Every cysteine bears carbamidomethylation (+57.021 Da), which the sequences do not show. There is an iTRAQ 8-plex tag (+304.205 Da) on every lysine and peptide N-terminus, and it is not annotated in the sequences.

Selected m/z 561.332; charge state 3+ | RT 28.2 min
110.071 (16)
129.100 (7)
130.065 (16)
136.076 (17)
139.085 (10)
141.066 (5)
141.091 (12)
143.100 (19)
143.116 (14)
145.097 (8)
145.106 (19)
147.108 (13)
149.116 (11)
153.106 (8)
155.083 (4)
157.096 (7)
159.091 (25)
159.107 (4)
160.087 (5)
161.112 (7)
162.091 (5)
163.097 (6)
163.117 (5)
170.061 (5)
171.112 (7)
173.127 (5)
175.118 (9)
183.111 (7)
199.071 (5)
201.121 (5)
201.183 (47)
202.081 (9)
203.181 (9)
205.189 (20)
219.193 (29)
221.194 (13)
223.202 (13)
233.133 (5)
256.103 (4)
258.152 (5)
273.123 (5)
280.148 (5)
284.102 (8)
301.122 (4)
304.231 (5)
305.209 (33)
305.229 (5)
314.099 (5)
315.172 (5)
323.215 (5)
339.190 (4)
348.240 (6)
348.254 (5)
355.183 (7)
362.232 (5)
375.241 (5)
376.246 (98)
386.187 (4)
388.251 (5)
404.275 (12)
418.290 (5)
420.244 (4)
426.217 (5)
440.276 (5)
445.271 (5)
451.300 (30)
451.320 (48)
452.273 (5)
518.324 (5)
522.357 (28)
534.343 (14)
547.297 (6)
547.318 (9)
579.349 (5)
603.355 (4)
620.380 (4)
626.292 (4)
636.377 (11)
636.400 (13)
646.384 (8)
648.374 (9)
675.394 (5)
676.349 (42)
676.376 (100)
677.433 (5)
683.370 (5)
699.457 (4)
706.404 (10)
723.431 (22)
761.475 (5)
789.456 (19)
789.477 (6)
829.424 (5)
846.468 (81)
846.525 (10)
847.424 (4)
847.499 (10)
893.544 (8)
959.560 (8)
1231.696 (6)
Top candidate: AWNLGLSNAK 99%
Modified residues: only the fixed ones | Formula: C62[13C]14H124N20[15N]2O20 | Calculated mass: 1680.9773 Da | Bond coverage: 8 of 9 | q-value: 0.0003 | Protein match: Insulin like growth factor 2 receptor (IGF2R, A0ABI7ZK70) | Protein positions: 691-700 | Species: Felis catus
Assigned peaks: imm(W) = 159.091; a1 = 348.254; b1 = 376.246; y1 = 451.320; y2 = 522.357; a2 = 534.343; y3 = 636.400; a3 = 648.374; b3 = 676.376; y4-NH3 = 706.404; y4 = 723.431; b4 = 789.456; b5 = 846.468; y6 = 893.544; b6 = 959.560; b9 = 1231.696

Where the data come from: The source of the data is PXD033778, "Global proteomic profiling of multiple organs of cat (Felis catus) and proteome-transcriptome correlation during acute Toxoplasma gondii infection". The sample is from Felis catus. Sample conditions: time: 7 days post-infection. Proteins were digested with trypsin. Instrument used: TripleTOF 5600.